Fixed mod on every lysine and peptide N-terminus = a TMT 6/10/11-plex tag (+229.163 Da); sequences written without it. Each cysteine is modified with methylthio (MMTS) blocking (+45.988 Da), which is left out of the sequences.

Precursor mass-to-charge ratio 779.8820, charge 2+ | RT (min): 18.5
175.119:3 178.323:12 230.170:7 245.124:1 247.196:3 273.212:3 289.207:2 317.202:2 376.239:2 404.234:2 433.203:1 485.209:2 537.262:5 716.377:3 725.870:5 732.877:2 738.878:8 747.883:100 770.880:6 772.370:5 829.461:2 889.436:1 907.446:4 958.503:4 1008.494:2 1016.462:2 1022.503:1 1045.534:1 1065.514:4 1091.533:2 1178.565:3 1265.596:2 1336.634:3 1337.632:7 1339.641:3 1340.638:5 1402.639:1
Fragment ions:
| m/z | ion |
|---|---|
| 175.119 | y1 |
| 537.262 | y5 |
| 907.446 | y8 |
| 1008.494 | y9 |
| 317.202 | b1 |
| 404.234 | b2 |
| 1022.503 | b7 |
| 245.124 | y2-NH3 |
| 433.203 | y4-NH3 |
| 889.436 | y8-H2O |
| 1091.533 | y10-CH4SO |
| 1178.565 | y11-CH4SO |
| 716.377 | b5-CH4SO |
| 829.461 | b6-CH4SO |
| 958.503 | b7-CH4SO |
| 1045.534 | b8-CH4SO |
| 289.207 | a1 |
| 376.239 | a2 |
| 747.883 | precursor-CH4SO^2 |
| 770.880 | precursor-H2O^2 |
| 230.170 | cleaved tag |
Putative IDs:
1. SSM(+15.99)TQLESSTSR	0.99
PTMs: oxidation on M3
Formula: C58[13C]4H108N17[15N]O26S
Theoretical neutral mass: 1557.7507 Da
Precursor error: -0.8 ppm
Matched intensity: 69%
Backbone bonds with an ion: 6 of 11
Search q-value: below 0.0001
Residues the ladder does not order: Q5-E7, S8-S11

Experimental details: The sample under study is from Mus musculus. Experimental condition: strain: C57BL/6J; material: quadriceps muscle; extract: TiO2 phosphopeptide enrichment (acetyl-lysine flow-through); sex: female; mixed groups: young, aged, aged + Corylin, pooled reference. The proteins had been digested by trypsin. Which instrument? Orbitrap Fusion Lumos.